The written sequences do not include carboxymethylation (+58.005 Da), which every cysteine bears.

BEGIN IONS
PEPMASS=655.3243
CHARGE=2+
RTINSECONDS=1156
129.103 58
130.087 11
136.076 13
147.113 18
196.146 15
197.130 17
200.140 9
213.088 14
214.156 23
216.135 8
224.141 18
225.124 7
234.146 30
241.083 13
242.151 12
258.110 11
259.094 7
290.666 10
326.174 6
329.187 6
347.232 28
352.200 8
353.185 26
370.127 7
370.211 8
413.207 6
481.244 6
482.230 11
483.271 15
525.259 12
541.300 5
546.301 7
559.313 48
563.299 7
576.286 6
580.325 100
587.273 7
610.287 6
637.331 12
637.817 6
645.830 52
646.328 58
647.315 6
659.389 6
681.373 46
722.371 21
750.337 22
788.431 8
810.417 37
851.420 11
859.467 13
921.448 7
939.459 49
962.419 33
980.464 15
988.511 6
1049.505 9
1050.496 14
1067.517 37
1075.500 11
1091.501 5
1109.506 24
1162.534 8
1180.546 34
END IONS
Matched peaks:
y1-H2O: 129.10
y1-NH3: 130.09
imm Y: 136.08
y1: 147.11
y5: 546.30
y10²⁺: 576.29
y6: 659.39
y7: 788.43
y8: 859.47
y9: 988.51
Sequence: SAYEAELGDARK, probability 90%
PTMs: none; Formula: C55H88N16O21; Precursor mass error: +2.3 ppm; Bond coverage: 7 of 11; Residues whose order the peaks leave open: S1-A2, G8-R11

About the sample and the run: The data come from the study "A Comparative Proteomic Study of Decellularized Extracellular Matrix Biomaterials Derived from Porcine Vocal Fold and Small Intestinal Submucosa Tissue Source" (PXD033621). The biological material was derived from Sus scrofa. Sample conditions: material: vocal fold; treatment: decellularized. Proteins were subjected to digestion with trypsin. Measured on Orbitrap Fusion.